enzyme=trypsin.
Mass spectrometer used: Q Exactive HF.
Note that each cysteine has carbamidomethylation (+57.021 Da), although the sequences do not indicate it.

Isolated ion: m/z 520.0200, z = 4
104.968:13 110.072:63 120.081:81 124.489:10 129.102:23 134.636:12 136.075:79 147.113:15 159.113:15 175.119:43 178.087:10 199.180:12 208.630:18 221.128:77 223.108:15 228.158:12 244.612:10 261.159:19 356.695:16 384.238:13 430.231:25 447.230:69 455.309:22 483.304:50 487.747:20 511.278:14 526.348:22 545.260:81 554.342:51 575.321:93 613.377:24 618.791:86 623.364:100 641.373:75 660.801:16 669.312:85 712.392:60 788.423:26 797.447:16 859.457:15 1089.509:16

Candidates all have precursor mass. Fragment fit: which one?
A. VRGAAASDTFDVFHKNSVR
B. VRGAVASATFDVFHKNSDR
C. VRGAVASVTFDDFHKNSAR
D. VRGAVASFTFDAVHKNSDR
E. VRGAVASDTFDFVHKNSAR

C.

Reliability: 99%
Interpreted peaks: y1 175.119; y4 447.230; y5 575.321; y6 712.392; y6^2 356.695; y7 859.457; y7^2 430.231; y8^2 487.747; y9 1089.509; y9^2 545.260; y10^2 618.791; y11^2 669.312; b4 384.238; b5 483.304; b6 554.342; b7 641.373; y11-17^2 660.801; b2-17^2 120.081; b7-18 623.364; a5 455.309; a6 526.348; a7 613.377; immonium H 110.072